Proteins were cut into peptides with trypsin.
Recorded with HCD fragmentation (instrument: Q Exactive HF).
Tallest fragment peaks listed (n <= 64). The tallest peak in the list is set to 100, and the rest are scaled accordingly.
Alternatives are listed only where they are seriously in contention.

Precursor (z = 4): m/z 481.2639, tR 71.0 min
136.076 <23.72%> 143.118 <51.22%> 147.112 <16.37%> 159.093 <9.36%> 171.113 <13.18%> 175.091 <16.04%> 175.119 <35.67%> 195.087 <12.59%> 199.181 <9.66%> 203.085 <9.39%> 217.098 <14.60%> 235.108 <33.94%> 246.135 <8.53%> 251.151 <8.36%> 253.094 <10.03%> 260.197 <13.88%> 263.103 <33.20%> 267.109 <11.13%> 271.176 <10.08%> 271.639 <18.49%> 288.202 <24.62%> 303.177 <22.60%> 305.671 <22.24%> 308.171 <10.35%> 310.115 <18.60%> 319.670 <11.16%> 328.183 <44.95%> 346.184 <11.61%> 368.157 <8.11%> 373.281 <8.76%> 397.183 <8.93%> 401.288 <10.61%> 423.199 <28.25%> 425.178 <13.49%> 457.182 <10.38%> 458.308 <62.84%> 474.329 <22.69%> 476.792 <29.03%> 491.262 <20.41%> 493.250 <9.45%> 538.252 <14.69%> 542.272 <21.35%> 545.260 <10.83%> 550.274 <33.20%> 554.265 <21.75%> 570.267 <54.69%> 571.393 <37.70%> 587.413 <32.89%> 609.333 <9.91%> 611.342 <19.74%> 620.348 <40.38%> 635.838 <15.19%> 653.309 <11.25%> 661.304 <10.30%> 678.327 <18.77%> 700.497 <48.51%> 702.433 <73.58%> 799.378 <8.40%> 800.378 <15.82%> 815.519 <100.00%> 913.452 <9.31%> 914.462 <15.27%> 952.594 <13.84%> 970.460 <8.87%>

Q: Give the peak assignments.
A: y1 at 175.119, y2 at 288.202, y3 at 401.288, y4 at 458.308, y5 at 571.393, y6 at 702.433, y7 at 815.519, y8++ at 476.792, y11++ at 620.348, b2 at 171.113, b3 at 308.171, b4 at 423.199, b5 at 570.267, b9 at 970.460, b10++ at 554.265, y2-NH3 at 271.176, y11-H2O++ at 611.342, b10-H2O++ at 545.260, a2 at 143.118, a5 at 542.272, internal GH at 195.087, internal DF-CO at 235.108, internal HL at 251.151, internal HD at 253.094, internal DF at 263.103, internal EH at 267.109, internal GHD at 310.115, internal TEH at 368.157, internal GTEH at 425.178, internal GHDF at 457.182

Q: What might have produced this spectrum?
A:
- LGHDFIGTEHLMLGLLR - firm